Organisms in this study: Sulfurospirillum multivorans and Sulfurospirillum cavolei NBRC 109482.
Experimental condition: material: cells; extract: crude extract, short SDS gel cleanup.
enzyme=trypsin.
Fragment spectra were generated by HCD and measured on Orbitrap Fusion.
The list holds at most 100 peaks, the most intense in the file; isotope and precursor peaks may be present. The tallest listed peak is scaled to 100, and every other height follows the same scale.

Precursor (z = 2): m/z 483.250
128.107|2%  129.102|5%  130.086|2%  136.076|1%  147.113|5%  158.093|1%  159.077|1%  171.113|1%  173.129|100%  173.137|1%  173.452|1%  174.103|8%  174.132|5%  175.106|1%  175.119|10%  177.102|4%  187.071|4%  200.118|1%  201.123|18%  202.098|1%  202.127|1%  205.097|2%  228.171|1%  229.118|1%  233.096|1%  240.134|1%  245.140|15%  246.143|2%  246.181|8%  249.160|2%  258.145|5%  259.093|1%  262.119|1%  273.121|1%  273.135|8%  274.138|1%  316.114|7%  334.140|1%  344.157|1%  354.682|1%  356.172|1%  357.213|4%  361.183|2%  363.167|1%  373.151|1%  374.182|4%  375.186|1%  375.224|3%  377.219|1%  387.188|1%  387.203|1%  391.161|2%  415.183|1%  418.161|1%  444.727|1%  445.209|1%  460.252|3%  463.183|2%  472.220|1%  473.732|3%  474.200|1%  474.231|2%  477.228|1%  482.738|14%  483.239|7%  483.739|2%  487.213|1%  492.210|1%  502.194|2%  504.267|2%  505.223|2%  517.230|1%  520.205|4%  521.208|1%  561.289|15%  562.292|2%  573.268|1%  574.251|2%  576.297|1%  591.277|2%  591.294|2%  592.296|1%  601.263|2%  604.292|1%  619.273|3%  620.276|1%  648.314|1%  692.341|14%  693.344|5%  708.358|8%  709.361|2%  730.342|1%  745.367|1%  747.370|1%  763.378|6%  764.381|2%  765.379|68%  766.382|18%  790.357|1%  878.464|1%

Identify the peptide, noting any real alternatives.
SLGFGEEVK (99%)

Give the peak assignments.
173.129 a2
765.379 y7
201.123 b2
766.382 y7 isotope
561.289 y5
708.358 y6
246.181 y2
316.114 int(GEE)
258.145 b3
147.113 y1
129.102 y1-18
187.071 int(GE)
357.213 y3-18
177.102 int(GF-28)
375.224 y3
130.086 y1-17
391.161 int(GFGE)
562.292 y5 isotope
205.097 int(GF)
709.361 y6 isotope
463.183 int(FGEE)
504.267 y4
591.277 b6
334.140 int(FGE)
262.119 int(GFG)
415.183 int(GEEV)
747.370 y7-18
259.093 int(EE)
171.113 int(LG)
573.268 b6-18
878.464 y8
202.127 b2 isotope
229.118 int(EV)
228.171 y2-18
240.134 b3-18
354.682 y6^2+
159.077 int(GE-28)
387.203 b4-18